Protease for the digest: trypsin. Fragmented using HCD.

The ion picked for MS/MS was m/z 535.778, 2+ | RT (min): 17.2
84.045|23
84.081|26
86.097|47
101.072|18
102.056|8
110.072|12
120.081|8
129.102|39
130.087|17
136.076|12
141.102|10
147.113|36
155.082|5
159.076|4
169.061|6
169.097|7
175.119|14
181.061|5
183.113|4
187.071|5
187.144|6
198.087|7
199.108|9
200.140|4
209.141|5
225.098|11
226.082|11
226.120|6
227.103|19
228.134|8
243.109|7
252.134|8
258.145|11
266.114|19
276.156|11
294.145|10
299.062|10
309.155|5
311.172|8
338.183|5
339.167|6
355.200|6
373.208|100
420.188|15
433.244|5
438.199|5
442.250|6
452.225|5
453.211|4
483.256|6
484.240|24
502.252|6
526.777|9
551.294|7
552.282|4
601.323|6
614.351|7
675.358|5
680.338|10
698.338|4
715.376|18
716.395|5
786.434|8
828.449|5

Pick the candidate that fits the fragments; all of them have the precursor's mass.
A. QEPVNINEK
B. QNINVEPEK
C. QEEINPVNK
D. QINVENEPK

B, namely QNINVEPEK. How many b and y ions match? 3 for A, 8 for B, 1 for C and 4 for D.

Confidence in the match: confident
Labelled peaks: 373.21 y3, 86.10 immonium L/I, 129.10 y1-18, 147.11 y1, 84.08 immonium K-17, 484.24 y4-18, 84.05 immonium E-18, 227.10 int. EP, 101.07 a1, 130.09 y1-17, 226.08 b2-17, 225.10 b2-18, 276.16 y2, 258.15 y2-18, 680.34 b6-18, 199.11 int. EP-28, 526.78 precursor-18^2, 102.06 immonium E, 228.13 int. NI, 243.11 b2, 551.29 b5-18, 339.17 b3-17, 355.20 y3-18, 502.25 y4, 601.32 y5, 828.45 y7, 452.23 b4-18, 338.18 b3-18, 698.34 b6, 200.14 int. NI-28, 453.21 b4-17, 552.28 b5-17